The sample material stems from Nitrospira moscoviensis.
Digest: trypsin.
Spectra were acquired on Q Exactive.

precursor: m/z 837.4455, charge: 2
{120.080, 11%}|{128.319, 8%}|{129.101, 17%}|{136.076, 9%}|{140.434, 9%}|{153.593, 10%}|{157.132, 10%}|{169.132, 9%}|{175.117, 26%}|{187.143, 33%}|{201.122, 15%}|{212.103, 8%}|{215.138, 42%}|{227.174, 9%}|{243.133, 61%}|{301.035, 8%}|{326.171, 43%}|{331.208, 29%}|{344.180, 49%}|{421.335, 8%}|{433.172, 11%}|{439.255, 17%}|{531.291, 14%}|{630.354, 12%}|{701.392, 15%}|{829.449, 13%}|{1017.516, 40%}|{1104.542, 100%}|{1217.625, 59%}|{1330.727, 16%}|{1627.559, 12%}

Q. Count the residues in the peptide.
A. The peptide has 16 residues.

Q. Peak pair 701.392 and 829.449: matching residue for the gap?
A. Difference 128.057, in line with glutamine (Q) (residue mass 128.059).

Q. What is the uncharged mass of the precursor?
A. M = (m/z − 1.00728) × 2 = 1672.876 Da.

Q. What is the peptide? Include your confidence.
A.
1. LETILSGMQAVAEGVR, 99%

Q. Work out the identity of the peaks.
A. y1+ = 175.117; int LS = 201.122; a2+ = 215.138; int IL = 227.174; b2+ = 243.133; b3-H2O+ = 326.171; y3+ = 331.208; b3+ = 344.180; b4-H2O+ = 439.255; y5+ = 531.291; y6+ = 630.354; y7+ = 701.392; y8+ = 829.449; y10+ = 1017.516; y11+ = 1104.542; y12+ = 1217.625

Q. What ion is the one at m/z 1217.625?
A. m/z 1217.625 = y12+; the last 12 residues (LSGMQAVAEGVR), charge 1+.

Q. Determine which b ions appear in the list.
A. b2 and b3.

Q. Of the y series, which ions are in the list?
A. y1, y3, y5, y6, y7, y8, y10, y11 and y12.